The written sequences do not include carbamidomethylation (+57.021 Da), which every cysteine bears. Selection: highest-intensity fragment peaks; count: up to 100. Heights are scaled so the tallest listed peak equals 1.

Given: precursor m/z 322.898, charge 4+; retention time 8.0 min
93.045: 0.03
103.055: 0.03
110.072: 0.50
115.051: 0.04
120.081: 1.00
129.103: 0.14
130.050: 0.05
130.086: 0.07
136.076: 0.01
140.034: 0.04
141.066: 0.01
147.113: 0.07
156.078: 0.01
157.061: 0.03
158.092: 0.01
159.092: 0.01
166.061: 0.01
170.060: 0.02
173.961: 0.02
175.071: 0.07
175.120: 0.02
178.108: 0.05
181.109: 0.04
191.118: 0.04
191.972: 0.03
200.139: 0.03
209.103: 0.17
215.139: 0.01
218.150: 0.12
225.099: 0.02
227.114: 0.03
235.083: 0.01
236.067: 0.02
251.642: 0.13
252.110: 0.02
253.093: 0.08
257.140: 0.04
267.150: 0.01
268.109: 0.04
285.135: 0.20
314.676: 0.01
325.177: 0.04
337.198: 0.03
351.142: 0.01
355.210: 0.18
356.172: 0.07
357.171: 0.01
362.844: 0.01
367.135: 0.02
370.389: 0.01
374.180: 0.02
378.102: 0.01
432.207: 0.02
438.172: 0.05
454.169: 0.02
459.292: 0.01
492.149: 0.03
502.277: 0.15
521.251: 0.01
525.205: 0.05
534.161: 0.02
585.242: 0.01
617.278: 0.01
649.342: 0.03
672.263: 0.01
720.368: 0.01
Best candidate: DSDHNAFFHAK
ID confidence: 99%
Other candidates: none
Modified residues: none | Chemical formula: C57H77N17O18 | Monoisotopic mass: 1287.5632 Da | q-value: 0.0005 | From protein: 2,3-bisphosphoglycerate-independent phosphoglycerate mutase (gpmI, P56196) | Protein positions: 18-28 | Species: Helicobacter pylori | Measured neutral mass: 1287.563 Da | Order not shown by the fragments: D1-S2, D3-A6
Interpreted peaks: 120.081 is imm F, 110.072 is imm H, 285.135 is int. FH, 355.210 is y3, 209.103 is int. HA, 502.277 is y4, 129.103 is y1-H2O, 251.642 is y4 2+, 218.150 is y2, 253.093 is int. DH, 356.172 is int. FHA, 130.086 is y1-NH3, 175.071 is a2, 147.113 is y1, 178.108 is y3 2+, 438.172 is int. DHNA, 325.177 is y5 2+, 181.109 is int. HA-CO, 257.140 is int. FH-CO, 649.342 is y5, 337.198 is y3-H2O, 200.139 is y2-H2O, 454.169 is int. SDHN, 367.135 is int. DHN, 252.110 is int. HN, 225.099 is int. DH-CO, 362.844 is y9 3+

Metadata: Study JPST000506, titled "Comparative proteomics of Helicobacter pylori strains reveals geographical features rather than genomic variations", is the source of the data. Recorded for this sample: organism: Helicobacter pylori. Digestion was done with trypsin.